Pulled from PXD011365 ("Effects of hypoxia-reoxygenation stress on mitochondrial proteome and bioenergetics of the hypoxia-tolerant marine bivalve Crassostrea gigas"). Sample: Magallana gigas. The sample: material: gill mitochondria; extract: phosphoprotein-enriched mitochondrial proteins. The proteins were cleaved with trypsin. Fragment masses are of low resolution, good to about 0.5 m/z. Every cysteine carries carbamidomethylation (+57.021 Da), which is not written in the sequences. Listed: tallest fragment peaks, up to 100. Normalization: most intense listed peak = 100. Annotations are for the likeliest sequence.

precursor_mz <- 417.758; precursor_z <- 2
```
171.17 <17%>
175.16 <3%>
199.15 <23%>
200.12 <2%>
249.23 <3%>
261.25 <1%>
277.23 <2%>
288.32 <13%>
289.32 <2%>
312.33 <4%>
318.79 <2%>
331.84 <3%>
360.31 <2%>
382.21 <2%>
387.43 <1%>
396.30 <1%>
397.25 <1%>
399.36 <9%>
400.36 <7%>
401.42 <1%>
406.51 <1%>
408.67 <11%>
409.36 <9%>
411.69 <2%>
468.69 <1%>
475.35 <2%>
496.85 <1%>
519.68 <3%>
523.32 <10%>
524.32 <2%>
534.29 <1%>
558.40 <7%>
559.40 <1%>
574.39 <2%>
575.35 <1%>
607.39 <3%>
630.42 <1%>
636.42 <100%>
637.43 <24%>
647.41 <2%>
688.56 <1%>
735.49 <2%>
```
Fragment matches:
y2+	261.25
y3+	360.31
y4+	523.32
y5+	636.42
y6+	735.49
b2+	199.15
b3+	312.33
b4+	475.35
a2+	171.17
prec-H2O++	408.67
y4+ 13C	524.32
y5+ 13C	637.43
Candidate sequences:
1) VVLYVNK 99%
Matched intensity: 69%; Backbone bonds with an ion: 5 of 6; Order not shown by the fragments: N6-K7